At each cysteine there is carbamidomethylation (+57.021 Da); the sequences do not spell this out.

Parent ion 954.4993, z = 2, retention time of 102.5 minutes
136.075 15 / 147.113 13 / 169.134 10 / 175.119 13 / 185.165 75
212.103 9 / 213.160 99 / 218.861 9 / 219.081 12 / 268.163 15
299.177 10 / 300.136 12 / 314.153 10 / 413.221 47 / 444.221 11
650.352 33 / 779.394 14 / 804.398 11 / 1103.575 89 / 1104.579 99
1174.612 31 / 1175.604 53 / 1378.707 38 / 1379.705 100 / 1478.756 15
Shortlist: {"VLMSVGFAPNIEGFGLEK": "90%"}
Precursor mass error: -1.2 ppm
Bonds covered: 7 of 17
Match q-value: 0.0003
Order taken from the database: V1-L2, M3-V5, G6-F7, P9-I11, G13-E17
Assignments:
- 147.113: y1
- 650.352: y6
- 779.394: y7
- 1103.575: y10
- 1174.612: y11
- 1378.707: y13
- 213.160: b2
- 413.221: b4-H2O
- 185.165: a2
- 212.103: internal-PN
- 219.081: internal-MS
- 1104.579: y10 13C

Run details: Material from Microbacterium sp. was analysed. Sample conditions: strain: HG3. The digest was prepared with trypsin. Instrument: Q Exactive HF.